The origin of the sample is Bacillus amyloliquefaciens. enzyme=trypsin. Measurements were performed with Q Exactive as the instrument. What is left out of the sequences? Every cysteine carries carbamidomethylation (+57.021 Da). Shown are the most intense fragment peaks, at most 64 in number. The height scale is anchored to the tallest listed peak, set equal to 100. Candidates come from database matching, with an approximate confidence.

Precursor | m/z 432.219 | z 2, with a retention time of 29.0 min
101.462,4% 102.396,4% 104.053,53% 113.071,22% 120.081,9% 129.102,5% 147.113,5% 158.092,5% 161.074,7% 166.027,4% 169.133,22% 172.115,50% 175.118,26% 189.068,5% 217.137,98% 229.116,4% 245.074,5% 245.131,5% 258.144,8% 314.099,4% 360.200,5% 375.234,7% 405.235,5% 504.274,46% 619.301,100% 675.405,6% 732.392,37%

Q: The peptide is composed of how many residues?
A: It has 7 residues.

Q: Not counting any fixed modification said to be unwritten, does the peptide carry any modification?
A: The answer is no.

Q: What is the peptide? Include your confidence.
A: MIDESIR
Confidence: very high
Other contenders: none in contention

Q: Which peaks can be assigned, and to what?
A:
  104.05 M immonium
  158.09 y1-NH3
  175.12 y1
  217.14 a2
  229.12 int ID
  245.07 int DE
  245.13 b2
  375.23 y3
  504.27 y4
  619.30 y5
  732.39 y6

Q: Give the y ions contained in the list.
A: y1, y3, y4, y5 and y6.

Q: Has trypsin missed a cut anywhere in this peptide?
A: Zero.

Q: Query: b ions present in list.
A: b2.

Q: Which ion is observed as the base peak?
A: The annotation at m/z 619.301 is y5, which stands for the last 5 residues (DESIR), charge 1+.